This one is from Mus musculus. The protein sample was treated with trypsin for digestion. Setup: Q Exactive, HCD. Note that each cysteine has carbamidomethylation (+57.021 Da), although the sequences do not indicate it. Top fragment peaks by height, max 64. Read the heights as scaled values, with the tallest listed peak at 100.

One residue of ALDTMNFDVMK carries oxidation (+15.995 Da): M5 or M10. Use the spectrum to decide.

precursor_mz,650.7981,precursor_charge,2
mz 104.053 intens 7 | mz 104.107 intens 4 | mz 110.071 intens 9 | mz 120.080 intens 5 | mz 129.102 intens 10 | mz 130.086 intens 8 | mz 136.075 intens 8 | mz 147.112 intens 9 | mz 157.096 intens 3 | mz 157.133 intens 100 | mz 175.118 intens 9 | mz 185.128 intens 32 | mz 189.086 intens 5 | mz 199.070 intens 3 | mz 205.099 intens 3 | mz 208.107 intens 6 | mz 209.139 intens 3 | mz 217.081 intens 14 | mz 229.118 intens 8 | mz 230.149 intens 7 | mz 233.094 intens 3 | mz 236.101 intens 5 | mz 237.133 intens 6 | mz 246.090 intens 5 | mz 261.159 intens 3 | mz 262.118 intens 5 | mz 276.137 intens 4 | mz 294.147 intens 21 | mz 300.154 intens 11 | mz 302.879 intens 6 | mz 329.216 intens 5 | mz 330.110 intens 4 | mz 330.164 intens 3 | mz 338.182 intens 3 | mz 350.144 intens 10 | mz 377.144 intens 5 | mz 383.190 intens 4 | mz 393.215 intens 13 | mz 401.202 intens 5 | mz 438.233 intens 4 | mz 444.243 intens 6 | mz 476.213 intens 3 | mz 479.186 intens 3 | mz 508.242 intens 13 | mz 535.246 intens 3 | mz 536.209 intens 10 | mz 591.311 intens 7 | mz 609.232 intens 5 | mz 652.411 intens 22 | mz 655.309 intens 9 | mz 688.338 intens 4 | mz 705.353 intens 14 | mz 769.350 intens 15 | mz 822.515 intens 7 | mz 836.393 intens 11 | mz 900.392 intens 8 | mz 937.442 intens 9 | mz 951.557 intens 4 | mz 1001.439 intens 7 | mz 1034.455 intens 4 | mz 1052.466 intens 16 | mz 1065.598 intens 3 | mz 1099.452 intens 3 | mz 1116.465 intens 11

The fragment evidence, y2 at 294.147, y3 at 393.215 and y6 at 769.350, agrees with M10 but not with M5. M10 carries the modification: ALDTMNFDVM[Oxidation]K.

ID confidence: 0.99
Fragment annotation:
y1	147.112
y2	294.147
y3	393.215
y4	508.242
y5	655.309
y6	769.350
y7	900.392
y8	1001.439
y9	1116.465
b2	185.128
b3	300.154
b4	401.202
y1-H2O	129.102
y1-NH3	130.086
y2-CH4SO	230.149
y2-H2O	276.137
y3-CH4SO	329.216
y4-CH4SO	444.243
y5-CH4SO	591.311
y6-CH4SO	705.353
y7-CH4SO	836.393
y8-CH4SO	937.442
y9-CH4SO	1052.466
b4-H2O	383.190
a2	157.133
int. DT-CO	189.086
int. DT-H2O	199.070
int. TM-CO	205.099
int. DT	217.081
int. LD	229.118
int. TM	233.094
int. MN	246.090
int. NF	262.118
int. LDT	330.164
int. NFD	377.144
int. NFDV	476.213
imm(M)	104.053
imm(F)	120.080